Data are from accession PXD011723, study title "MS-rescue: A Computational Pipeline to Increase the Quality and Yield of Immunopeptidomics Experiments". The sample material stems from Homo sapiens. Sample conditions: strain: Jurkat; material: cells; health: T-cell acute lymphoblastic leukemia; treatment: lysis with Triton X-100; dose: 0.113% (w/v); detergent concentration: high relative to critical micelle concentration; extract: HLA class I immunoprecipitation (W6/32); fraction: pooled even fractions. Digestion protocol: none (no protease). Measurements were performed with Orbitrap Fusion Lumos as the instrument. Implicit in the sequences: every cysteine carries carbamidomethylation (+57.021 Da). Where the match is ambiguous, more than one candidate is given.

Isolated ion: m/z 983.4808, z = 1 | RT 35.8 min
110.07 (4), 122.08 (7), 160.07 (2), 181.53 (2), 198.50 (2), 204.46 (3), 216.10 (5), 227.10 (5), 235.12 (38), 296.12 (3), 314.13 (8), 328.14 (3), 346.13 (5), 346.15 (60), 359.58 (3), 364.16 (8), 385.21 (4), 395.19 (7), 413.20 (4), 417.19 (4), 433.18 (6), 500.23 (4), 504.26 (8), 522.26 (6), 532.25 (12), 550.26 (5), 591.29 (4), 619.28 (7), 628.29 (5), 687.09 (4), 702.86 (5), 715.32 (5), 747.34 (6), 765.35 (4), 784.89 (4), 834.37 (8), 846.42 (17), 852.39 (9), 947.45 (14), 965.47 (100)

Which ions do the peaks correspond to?
846.42 is y(8), 235.12 is b(2), 364.16 is b(3), 550.26 is b(5), 765.35 is b(7), 852.39 is b(8), 417.19 is y(4)-NH3, 433.18 is b(4)-H2O, 532.25 is b(5)-H2O, 619.28 is b(6)-H2O, 747.34 is b(7)-H2O, 834.37 is b(8)-H2O, 522.26 is a(5), 965.47 is precursor-H2O, 216.10 is int SQ, 227.10 is int PE, 296.12 is int PES-H2O, 314.13 is int PES, 413.20 is int PESV, 628.29 is int PESVSQ, 110.07 is immonium H

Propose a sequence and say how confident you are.
HPESVSQSL
Chance of being right: 0.99

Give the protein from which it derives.
Forkhead box protein J3 (FOXJ3, Q9UPW0), residues 257 to 265.